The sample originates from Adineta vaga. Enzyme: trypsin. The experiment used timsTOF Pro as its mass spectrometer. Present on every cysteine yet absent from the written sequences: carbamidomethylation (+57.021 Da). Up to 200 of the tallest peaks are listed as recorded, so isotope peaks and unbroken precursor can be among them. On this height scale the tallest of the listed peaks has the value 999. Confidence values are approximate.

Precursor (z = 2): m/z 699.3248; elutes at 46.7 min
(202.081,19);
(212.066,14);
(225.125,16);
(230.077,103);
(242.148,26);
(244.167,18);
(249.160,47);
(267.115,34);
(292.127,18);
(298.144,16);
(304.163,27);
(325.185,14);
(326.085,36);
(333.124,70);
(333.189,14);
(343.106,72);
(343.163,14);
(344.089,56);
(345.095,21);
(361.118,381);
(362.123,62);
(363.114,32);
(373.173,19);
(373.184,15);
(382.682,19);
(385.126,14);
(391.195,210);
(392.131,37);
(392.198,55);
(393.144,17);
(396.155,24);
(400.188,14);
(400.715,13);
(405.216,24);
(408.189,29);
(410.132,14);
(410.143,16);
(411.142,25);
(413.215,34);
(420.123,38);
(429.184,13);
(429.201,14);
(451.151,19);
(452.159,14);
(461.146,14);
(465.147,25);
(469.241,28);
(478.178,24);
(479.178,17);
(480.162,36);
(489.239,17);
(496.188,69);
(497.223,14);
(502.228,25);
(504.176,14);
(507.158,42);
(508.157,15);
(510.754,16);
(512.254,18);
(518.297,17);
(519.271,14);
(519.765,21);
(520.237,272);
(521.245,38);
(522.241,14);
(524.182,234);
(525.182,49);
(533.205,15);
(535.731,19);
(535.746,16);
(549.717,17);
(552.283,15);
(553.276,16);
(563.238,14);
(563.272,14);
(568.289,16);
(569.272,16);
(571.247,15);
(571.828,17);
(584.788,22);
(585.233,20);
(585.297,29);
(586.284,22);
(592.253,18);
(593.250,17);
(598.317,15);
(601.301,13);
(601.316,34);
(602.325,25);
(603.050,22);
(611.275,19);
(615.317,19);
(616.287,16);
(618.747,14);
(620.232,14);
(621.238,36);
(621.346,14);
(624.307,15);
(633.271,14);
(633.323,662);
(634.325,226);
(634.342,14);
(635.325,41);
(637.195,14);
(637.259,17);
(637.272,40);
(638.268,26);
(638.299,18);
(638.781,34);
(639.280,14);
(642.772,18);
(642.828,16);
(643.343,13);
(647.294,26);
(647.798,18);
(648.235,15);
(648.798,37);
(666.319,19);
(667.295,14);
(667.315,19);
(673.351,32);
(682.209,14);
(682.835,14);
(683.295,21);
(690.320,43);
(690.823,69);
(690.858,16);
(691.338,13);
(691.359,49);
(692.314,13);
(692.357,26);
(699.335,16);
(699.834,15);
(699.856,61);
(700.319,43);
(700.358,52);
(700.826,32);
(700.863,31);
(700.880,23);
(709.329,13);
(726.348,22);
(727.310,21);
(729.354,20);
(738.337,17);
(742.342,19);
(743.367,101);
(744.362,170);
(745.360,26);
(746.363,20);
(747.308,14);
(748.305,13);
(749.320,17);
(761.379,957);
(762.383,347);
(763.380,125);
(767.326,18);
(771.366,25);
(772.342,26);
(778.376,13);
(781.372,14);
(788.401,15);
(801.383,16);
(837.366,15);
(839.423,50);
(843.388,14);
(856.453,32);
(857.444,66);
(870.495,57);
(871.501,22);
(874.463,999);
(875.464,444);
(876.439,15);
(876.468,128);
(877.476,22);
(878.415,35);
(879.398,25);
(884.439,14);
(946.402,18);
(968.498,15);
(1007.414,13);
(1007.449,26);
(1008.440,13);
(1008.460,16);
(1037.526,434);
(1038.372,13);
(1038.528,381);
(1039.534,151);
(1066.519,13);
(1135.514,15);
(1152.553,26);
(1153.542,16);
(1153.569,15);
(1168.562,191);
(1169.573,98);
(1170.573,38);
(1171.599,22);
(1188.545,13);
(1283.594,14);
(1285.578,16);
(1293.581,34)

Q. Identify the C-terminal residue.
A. Arginine, R.

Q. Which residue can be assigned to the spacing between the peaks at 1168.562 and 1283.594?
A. Observed 115.032, residue mass 115.027, matched to aspartate (D).

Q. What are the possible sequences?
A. NDMYLQLESER
Estimated confidence: 0.99

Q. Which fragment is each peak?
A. 202.08 [a2], 212.07 [b2-H2O], 230.08 [b2], 304.16 [y2], 333.12 [a3], 343.11 [b3-H2O], 344.09 [b3-NH3], 345.10 [b3-NH3 isotope], 361.12 [b3], 362.12 [b3 isotope], 373.18 [y3-H2O], 391.20 [y3], 392.20 [y3 isotope], 405.22 [int. YLQ], 496.19 [a4], 502.23 [y4-H2O], 507.16 [b4-NH3], 508.16 [b4-NH3 isotope], 510.75 [y8-NH3 2+], 518.30 [int. YLQL], 519.27 [y8 2+], 520.24 [y4], 524.18 [b4], 525.18 [b4 isotope], 584.79 [y9 2+], 633.32 [y5], 634.33 [y5 isotope], 635.33 [y5 2nd isotope], 637.26 [b5], 690.32 [precursor-H2O 2+], 690.82 [precursor-H2O 2+ isotope], 743.37 [y6-H2O], 747.31 [b6-H2O], 748.31 [b6-H2O isotope], 761.38 [y6], 762.38 [y6 isotope], 763.38 [y6 2nd isotope], 856.45 [y7-H2O], 857.44 [y7-NH3], 874.46 [y7], 875.46 [y7 isotope], 876.47 [y7 2nd isotope], 877.48 [y7 3rd isotope], 878.42 [b7], 1007.45 [b8], 1008.46 [b8 isotope], 1037.53 [y8], 1038.53 [y8 isotope], 1039.53 [y8 2nd isotope], 1168.56 [y9], 1169.57 [y9 isotope], 1170.57 [y9 2nd isotope], 1283.59 [y10]

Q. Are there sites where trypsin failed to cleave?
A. Missed cleavages: none.